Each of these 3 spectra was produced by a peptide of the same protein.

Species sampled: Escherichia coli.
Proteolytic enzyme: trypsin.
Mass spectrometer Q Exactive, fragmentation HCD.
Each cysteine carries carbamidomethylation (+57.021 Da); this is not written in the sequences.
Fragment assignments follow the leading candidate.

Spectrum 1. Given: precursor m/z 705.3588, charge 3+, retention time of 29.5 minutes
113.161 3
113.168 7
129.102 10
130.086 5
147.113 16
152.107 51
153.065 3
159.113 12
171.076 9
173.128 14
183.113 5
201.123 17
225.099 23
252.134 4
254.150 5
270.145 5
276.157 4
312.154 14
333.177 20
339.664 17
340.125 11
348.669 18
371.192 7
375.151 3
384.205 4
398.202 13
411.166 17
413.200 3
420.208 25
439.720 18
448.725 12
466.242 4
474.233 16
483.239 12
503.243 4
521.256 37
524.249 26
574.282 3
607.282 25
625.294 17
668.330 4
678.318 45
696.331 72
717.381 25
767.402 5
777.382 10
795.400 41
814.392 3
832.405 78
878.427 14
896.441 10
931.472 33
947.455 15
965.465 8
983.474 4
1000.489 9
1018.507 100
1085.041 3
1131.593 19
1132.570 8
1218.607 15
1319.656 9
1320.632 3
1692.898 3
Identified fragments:
147.113: y1 +K
276.157: y2 +E
333.177: y3 +G
420.208: y4 +S
521.256: y5 +T
717.381: y6 +K(cr)
832.405: y7 +D
931.472: y8 +V
466.242: y8(2+)
1018.507: y9 +S
1131.593: y10 +L
1218.607: y11 +S
1319.656: y12 +T
225.099: b2 +SH
340.125: b3 +D
411.166: b4 +A
524.249: b5 +L
625.294: b6 +T
696.331: b7 +A
348.669: b7(2+)
795.400: b8 +V
398.202: b8(2+)
896.441: b9 +T
448.725: b9(2+)
983.474: b10 +S
129.102: y1-18
130.086: y1-17
503.243: y5-18
814.392: y7-18
1000.489: y9-18
607.282: b6-18
678.318: b7-18
339.664: b7-18(2+)
777.382: b8-18
878.427: b9-18
439.720: b9-18(2+)
965.465: b10-18
483.239: b10-18(2+)
767.402: a8
173.128: internal VT-28
183.113: internal VT-18
201.123: internal VT
312.154: internal DK(cr)
375.151: internal TSGE
413.200: internal DK(cr)T
First choice: SHDALTAVTSLSVDK(cr)TSGEK (confident, 99%)

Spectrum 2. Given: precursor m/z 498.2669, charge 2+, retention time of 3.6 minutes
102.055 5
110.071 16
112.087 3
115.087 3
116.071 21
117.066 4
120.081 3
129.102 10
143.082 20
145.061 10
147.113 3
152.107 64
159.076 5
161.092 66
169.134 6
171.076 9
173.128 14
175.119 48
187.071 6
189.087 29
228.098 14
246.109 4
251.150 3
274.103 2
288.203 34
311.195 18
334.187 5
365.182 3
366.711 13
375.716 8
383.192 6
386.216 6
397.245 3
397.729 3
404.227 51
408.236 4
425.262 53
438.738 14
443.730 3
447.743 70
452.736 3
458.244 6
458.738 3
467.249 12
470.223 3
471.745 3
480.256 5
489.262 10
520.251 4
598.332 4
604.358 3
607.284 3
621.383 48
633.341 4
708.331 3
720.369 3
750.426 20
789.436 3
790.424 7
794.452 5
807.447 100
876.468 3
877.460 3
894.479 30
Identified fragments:
175.119: y1 +R
288.203: y2 +L
425.262: y3 +H
621.383: y4 +K(cr)
311.195: y4(2+)
750.426: y5 +E
375.716: y5(2+)
807.447: y6 +G
404.227: y6(2+)
894.479: y7 +S
447.743: y7(2+)
189.087: b2 +TS
246.109: b3 +G
708.331: b6 +EK(cr)H
408.236: y3-17
604.358: y4-17
366.711: y5-18(2+)
789.436: y6-18
790.424: y6-17
876.468: y7-18
877.460: y7-17
438.738: y7-18(2+)
171.076: b2-18
228.098: b3-18
161.092: a2
489.262: p-18(2+)
117.066: internal SG-28
145.061: internal SG
159.076: internal GE-28
187.071: internal GE
251.150: internal HL
274.103: internal SGE
334.187: internal K(cr)H
365.182: internal GEK(cr)-18
383.192: internal GEK(cr)
470.223: internal SGEK(cr)
520.251: internal GEK(cr)H
102.055: immonium E
110.071: immonium H
112.087: immonium R-17
First choice: TSGEK(cr)HLR (confident, 99%)

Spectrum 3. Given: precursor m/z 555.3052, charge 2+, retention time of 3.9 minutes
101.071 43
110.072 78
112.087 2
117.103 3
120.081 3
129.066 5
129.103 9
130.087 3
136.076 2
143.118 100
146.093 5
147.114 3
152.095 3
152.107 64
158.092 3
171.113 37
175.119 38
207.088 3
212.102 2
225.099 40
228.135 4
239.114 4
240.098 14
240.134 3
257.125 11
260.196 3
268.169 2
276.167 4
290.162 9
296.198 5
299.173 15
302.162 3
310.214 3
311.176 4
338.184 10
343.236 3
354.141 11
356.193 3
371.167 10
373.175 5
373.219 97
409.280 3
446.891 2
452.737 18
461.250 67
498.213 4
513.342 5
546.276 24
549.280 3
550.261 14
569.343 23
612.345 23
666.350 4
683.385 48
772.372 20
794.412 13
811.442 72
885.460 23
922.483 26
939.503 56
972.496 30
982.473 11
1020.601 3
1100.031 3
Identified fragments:
175.119: y1 +R
276.167: y2 +T
373.219: y3 +P
569.343: y4 +K(cr)
683.385: y5 +N
811.442: y6 +Q
939.503: y7 +Q
171.113: b2 +AV
299.173: b3 +Q
158.092: y1-17
356.193: y3-17
794.412: y6-17
922.483: y7-17
461.250: y7-18(2+)
143.118: a2
228.135: internal VQ
257.125: internal QQ
371.167: internal QQN
101.071: immonium Q
112.087: immonium R-17
First choice: AVQQNK(cr)PTR (confident, 99%)

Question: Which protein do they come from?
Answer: Large ribosomal subunit protein bL32 (rpmF, P0A7N5).

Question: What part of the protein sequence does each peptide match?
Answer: AVQQNKPTR (2-10), SHDALTAVTSLSVDKTSGEK (18-37), TSGEKHLR (33-40).

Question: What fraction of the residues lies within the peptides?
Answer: A total of 32 of 57 residues (56%).